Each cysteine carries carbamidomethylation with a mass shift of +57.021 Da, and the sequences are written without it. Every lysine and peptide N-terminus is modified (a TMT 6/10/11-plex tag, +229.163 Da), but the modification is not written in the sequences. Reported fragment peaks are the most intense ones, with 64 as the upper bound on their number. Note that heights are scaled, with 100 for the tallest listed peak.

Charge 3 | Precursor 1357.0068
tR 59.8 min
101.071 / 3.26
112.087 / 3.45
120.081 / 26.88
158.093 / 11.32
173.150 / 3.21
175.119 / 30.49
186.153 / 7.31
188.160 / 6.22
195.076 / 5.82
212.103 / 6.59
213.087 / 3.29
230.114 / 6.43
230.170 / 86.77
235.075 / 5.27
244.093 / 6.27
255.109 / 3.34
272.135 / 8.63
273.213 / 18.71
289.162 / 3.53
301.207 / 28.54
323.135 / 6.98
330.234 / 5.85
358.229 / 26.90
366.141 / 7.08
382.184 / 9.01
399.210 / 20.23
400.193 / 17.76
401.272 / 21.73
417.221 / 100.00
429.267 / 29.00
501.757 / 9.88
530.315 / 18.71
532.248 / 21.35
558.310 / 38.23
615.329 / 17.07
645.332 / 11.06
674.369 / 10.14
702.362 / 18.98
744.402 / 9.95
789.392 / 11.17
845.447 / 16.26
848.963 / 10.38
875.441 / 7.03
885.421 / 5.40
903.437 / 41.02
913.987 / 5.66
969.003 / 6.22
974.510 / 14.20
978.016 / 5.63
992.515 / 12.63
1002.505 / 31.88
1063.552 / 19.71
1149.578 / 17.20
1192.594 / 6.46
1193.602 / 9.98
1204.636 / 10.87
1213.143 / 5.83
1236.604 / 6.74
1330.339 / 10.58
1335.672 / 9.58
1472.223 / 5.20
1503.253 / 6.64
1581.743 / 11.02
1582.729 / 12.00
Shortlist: {"AGAEGSSNVFSM(+15.99)FDQTQIQEFKEAFTVIDQNR": "confident"}
PTMs: oxidation on M12 | Monoisotopic mass: 4067.9941 Da | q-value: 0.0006 | Protein's organism: Mus musculus | Order not shown by the fragments: M12-E20, F21-K22
Peaks accounted for: 101.071 imm(Q) | 112.087 imm(R-NH3) | 120.081 imm(F) | 158.093 y1-NH3 | 175.119 y1 | 212.103 QT-H2O internal | 230.114 QT internal | 230.170 whole tag | 235.075 SM(+15.99) internal | 244.093 DQ internal | 272.135 y2-NH3 | 273.213 a1 | 289.162 y2 | 301.207 b1 | 330.234 a2 | 358.229 b2 | 399.210 y3-H2O | 400.193 y3-NH3 | 401.272 a3 | 417.221 y3 | 429.267 b3 | 530.315 a4 | 532.248 y4 | 558.310 b4 | 615.329 b5 | 645.332 y5 | 674.369 a6 | 702.362 b6 | 744.402 y6 | 789.392 b7 | 845.447 y7 | 848.963 y12++ | 875.441 a8 | 885.421 b8-H2O | 903.437 b8 | 969.003 y14-NH3++ | 974.510 y8-H2O | 992.515 y8 | 1002.505 b9 | 1063.552 y9 | 1149.578 b10 | 1192.594 y10 | 1236.604 b11 | 1335.672 prec-CH4SO+++ | 1581.743 b14-CH4SO

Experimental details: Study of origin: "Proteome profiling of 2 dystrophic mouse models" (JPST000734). Sampled organism(s): Mus musculus. Sample details: strain: C57BL/6 background; material: tibialis anterior muscle; health: mixed: healthy and Duchenne muscular dystrophy models; time: 16 weeks of age; multiplexed genotypes: wild type, mdx, mdx52 (3 mice each); fraction: IEF fraction 24. Proteolysis: trypsin. Spectra were acquired by HCD fragmentation; the instrument was Q Exactive.